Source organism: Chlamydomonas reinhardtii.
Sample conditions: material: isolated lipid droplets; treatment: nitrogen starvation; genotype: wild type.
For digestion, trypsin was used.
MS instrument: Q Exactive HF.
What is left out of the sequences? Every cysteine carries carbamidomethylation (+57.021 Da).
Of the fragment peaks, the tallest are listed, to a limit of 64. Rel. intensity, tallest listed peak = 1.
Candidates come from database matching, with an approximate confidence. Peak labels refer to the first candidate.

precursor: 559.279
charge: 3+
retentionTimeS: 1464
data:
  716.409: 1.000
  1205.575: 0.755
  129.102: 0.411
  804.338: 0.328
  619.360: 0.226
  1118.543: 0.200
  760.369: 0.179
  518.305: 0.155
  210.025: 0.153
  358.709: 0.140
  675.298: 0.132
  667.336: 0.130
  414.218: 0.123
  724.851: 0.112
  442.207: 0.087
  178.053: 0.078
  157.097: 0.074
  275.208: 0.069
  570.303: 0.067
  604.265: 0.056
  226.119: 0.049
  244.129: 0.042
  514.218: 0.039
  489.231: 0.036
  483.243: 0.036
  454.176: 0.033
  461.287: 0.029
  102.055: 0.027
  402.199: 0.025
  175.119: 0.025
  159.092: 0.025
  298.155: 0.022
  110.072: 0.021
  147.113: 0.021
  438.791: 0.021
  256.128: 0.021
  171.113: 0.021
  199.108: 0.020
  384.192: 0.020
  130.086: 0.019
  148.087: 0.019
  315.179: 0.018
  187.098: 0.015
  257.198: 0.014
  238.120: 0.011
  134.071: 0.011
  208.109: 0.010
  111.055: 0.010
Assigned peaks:
- 102.06: imm. E
- 129.10: a2+
- 130.09: y1-NH3+
- 147.11: y1+
- 157.10: b2+
- 159.09: imm. W
- 171.11: internal-VA
- 199.11: internal-PT
- 238.12: internal-PTG-H2O
- 244.13: internal-DK
- 256.13: internal-PTG
- 257.20: y2-H2O+
- 275.21: y2+
- 315.18: internal-WK
- 358.71: y6++
- 402.20: internal-ADKS
- 414.22: y7-H2O++
- 442.21: internal-PTGW
- 461.29: y3+
- 518.31: y4+
- 570.30: internal-PTGWK
- 619.36: y5+
- 667.34: y12++
- 716.41: y6+
- 724.85: y13++
- 760.37: y14++
- 1118.54: y10+
- 1205.58: y11+
Candidates:
#1 GVADKSGSEEPTGWKK (99%)
Calculated monoisotopic mass: 1674.8213 Da | Bond coverage: 11 of 15 | Protein's organism: Chlamydomonas reinhardtii | Observed mass: 1674.815 Da | Order taken from the database: G1-V2, G7-E10